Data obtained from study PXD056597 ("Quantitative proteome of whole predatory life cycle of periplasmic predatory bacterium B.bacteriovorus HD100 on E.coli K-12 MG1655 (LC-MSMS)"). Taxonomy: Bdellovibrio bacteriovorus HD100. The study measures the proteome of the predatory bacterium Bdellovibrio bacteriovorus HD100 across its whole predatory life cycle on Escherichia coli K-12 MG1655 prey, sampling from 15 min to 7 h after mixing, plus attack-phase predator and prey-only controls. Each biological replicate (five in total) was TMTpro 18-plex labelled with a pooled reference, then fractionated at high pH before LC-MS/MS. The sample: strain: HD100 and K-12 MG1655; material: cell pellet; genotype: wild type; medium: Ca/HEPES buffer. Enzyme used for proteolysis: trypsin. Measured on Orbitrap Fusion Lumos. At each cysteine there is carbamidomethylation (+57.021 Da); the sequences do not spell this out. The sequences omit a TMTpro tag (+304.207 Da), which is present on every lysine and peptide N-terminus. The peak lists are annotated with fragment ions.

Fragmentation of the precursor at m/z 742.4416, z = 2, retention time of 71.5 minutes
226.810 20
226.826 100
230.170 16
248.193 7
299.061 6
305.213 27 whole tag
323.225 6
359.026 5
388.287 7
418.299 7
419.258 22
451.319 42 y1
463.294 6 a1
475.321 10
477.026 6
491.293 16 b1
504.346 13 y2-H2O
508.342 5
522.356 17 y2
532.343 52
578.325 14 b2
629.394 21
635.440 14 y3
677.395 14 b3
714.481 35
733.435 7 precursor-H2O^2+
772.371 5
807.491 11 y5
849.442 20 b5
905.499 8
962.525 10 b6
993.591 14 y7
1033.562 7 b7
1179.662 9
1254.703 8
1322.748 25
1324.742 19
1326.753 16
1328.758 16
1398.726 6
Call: WSVGDIAK (prob. 0.99)
Elemental formula: C56[13C]14H112N12[15N]4O18; Matched intensity: 35%